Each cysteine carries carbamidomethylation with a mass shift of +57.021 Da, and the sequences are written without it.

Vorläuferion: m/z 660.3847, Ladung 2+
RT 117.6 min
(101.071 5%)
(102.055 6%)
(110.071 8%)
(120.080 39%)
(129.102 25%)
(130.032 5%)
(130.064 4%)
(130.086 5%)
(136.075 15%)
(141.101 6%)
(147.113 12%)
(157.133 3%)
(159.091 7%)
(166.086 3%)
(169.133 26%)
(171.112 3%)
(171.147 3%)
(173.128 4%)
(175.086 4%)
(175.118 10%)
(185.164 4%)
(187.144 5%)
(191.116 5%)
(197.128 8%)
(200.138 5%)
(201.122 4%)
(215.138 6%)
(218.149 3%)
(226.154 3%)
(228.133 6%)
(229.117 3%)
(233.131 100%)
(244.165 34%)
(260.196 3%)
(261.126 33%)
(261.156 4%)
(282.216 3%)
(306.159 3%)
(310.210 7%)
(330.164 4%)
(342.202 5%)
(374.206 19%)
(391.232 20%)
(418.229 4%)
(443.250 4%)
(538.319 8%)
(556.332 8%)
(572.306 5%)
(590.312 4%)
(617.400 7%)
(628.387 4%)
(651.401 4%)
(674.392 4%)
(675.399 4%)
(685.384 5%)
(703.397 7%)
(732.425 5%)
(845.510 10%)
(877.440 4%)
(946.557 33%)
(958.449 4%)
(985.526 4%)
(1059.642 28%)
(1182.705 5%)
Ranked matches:
* M(+15.99)IITLDLLFPK | very strong, 99%
Elemental formula: C63H106N12O16S
Calculated monoisotopic mass: 1318.7570 Da
Protein's organism: Bacillus atrophaeus
Order taken from the database: M1-I2
Peak identities: 147.113 is y1, 244.165 is y2, 391.232 is y3, 617.400 is y5, 732.425 is y6, 845.510 is y7, 946.557 is y8, 1059.642 is y9, 261.126 is b2, 374.206 is b3, 129.102 is y1-H2O, 130.086 is y1-NH3, 226.154 is y2-H2O, 197.128 is b2-CH4SO, 310.210 is b3-CH4SO, 233.131 is a2, 628.387 is precursor-CH4SO²⁺, 187.144 is internal IT-CO, 201.122 is internal LD-CO, 215.138 is internal IT, 229.117 is internal LD, 330.164 is internal TLD, 342.202 is internal LDL, 443.250 is internal ITLD, 120.080 is imm F

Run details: Source species: Bacillus atrophaeus ATCC 9372. Conditions of this sample: strain: ATCC 9372; material: spores; extract: SDS-PAGE single band, trypsin digest. The proteins had been digested by trypsin. Instrument used: Q Exactive HF.